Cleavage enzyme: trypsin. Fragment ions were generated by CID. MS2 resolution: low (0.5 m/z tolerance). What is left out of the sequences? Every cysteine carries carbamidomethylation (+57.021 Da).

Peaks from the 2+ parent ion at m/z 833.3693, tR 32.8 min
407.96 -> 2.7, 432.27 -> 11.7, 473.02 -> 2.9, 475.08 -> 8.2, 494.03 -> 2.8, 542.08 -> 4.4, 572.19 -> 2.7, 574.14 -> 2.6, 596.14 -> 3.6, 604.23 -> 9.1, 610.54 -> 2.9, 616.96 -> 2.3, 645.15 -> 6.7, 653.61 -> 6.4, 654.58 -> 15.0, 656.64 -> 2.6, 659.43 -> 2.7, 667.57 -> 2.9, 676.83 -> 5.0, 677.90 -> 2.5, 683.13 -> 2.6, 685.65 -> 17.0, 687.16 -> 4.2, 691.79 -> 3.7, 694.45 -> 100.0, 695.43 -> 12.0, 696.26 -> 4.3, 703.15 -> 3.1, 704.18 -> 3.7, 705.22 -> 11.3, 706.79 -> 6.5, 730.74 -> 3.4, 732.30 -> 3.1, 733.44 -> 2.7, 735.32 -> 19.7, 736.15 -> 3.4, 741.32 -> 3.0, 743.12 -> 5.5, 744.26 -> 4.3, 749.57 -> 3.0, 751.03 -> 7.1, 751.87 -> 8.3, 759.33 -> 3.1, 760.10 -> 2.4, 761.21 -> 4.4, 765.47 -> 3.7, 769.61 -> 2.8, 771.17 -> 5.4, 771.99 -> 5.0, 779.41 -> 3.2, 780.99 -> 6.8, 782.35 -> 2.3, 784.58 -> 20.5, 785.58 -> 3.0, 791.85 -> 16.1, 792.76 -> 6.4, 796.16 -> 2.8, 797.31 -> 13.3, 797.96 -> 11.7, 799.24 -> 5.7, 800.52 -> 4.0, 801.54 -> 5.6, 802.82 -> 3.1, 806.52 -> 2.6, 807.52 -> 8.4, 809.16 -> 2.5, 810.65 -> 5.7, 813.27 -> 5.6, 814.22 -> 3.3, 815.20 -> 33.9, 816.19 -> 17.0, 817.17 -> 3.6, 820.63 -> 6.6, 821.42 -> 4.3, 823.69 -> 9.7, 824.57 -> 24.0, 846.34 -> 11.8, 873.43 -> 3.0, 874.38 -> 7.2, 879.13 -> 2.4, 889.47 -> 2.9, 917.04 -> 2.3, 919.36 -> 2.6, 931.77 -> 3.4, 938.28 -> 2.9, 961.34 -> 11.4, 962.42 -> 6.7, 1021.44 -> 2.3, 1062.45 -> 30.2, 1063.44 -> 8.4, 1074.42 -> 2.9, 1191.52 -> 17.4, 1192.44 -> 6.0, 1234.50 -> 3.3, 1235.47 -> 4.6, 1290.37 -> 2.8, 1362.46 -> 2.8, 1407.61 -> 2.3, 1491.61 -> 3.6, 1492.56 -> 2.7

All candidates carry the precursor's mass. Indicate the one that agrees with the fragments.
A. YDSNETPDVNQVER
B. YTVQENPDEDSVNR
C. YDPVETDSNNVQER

Choice C, YDPVETDSNNVQER.

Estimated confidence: 99%
Peak labels: 694.45 [y12²⁺], 1062.45 [y9], 824.57 [prec-H2O²⁺], 1191.52 [y10], 846.34 [y7], 432.27 [y3], 961.34 [y8], 705.22 [b6], 604.23 [b5], 1063.44 [y9 iso1], 751.87 [y13²⁺], 475.08 [b4], 962.42 [y8 iso1], 1192.44 [y10 iso1], 687.16 [b6-H2O], 1491.61 [b13], 1234.50 [b11], 759.33 [y6], 741.32 [y6-H2O], 1362.46 [b12], 1492.56 [b13 iso1], 1021.44 [b9]